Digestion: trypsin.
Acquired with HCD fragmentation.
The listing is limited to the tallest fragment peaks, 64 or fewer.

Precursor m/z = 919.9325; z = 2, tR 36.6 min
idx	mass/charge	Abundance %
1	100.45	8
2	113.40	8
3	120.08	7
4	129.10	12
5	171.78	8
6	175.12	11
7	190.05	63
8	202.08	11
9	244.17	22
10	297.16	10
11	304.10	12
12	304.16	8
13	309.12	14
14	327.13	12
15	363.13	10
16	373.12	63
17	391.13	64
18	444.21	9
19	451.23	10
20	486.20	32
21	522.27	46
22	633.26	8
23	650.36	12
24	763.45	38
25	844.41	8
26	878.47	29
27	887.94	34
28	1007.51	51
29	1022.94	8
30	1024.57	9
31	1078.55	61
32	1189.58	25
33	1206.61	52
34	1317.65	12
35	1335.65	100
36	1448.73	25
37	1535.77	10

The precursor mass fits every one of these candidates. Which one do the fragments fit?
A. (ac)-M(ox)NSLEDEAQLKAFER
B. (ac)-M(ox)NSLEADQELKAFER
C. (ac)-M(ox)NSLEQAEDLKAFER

Final answer: C, (ac)-M(ox)NSLEQAEDLKAFER. The b and y ion matches total 14 for A, 14 for B and 17 for C.

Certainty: confident, 99%
Labelled peaks: 120.08 = Imm-F; 175.12 = y1; 190.05 = b1; 202.08 = int(NS); 304.10 = b2; 304.16 = y2; 327.13 = b3-64; 363.13 = a3; 373.12 = b3-18; 391.13 = b3; 444.21 = int(NSLE); 451.23 = y3; 486.20 = b4-18; 522.27 = y4; 633.26 = b5; 650.36 = y5; 763.45 = y6; 878.47 = y7; 887.94 = p-64^2; 1007.51 = y8; 1078.55 = y9; 1189.58 = y10-17; 1206.61 = y10; 1317.65 = y11-18; 1335.65 = y11; 1448.73 = y12; 1535.77 = y13